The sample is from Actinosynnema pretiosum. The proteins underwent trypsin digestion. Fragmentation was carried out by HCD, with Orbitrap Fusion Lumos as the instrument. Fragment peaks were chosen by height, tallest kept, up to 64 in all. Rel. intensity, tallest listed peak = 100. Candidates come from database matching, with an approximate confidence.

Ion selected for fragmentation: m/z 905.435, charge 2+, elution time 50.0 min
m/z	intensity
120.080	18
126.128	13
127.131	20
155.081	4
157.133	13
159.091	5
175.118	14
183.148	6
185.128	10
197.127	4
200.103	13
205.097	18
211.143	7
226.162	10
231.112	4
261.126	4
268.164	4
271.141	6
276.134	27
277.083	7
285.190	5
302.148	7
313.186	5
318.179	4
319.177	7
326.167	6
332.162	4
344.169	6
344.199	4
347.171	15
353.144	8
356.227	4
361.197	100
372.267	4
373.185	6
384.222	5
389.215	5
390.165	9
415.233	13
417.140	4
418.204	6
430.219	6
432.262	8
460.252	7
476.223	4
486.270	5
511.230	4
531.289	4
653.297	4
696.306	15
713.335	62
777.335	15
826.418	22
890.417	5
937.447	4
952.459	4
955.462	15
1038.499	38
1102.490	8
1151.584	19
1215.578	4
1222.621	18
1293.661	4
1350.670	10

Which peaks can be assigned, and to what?
175.118 = y1+ | 361.197 = y2+ | 476.223 = y3+ | 777.335 = y6+ | 890.417 = y7+ | 185.128 = b2+ | 389.215 = b4+ | 460.252 = b5+ | 531.289 = b6+ | 344.169 = y2-NH3+ | 713.335 = y6-CH4SO+ | 826.418 = y7-CH4SO+ | 955.462 = y8-CH4SO+ | 1102.490 = y9-CH4SO+ | 1215.578 = y10-CH4SO+ | 157.133 = a2+ | 432.262 = a5+ | 200.103 = internal-GAA | 268.164 = internal-LPG | 276.134 = internal-FGA | 313.186 = internal-GAAI | 318.179 = internal-LFG | 332.162 = internal-AIM[Oxidation] | 347.171 = internal-FGAA | 390.165 = internal-IM[Oxidation]E | 417.140 = internal-PGM[Oxidation]D | 120.080 = F immonium | 159.091 = W immonium

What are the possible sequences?
ALFGAAIM[Oxidation]ELPGM[Oxidation]DWR, 0.95

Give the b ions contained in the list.
b2, b4, b5 and b6.

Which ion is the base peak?
Assignment for m/z 361.197: y2+, i.e. the last 2 residues (WR), charge 1+.